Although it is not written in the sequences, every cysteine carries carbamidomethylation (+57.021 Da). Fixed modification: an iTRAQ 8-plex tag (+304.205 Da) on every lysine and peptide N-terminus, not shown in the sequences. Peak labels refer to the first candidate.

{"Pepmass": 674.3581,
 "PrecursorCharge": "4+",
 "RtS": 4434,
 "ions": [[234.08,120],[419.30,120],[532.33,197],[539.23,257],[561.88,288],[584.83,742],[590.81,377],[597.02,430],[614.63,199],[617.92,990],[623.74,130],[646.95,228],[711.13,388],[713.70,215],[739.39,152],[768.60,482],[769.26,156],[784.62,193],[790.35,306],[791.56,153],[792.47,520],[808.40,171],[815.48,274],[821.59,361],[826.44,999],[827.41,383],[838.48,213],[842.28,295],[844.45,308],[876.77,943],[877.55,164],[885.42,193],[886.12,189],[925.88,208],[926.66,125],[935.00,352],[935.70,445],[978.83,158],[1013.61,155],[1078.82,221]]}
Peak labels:
  234.08 y2
  419.30 b1
  532.33 b2
  539.23 y5
  597.02 b5^2+
  711.13 b7^2+
  739.39 y7
  784.62 b8^2+
  808.40 y8-H2O
  826.44 y8
  827.41 y8 M+1
  842.28 b9^2+
  876.77 b10-H2O^2+
  885.42 b10^2+
  935.00 b11^2+
  978.83 b12^2+
  1078.82 b14^2+
Peptide candidates: {"NIVEKIDFDSVSSIM[Oxidation]ASSQ": "99%"}
PTMs: oxidation on M15
Measured neutral mass: 2693.403 Da
Order taken from the database: V3-K5, I6-D7, S13-I14, M15-S17, S18-Q19

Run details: In terms of species, the sample is from Rattus rattus. The sample: material: INS-1E insulinoma cells; strain: INS-1E. The peptides come from proteins digested with trypsin. The fragmentation method was CID, and the measurements were made on LTQ Orbitrap Velos. Fragments were measured at unit resolution, so match them within 0.5 m/z.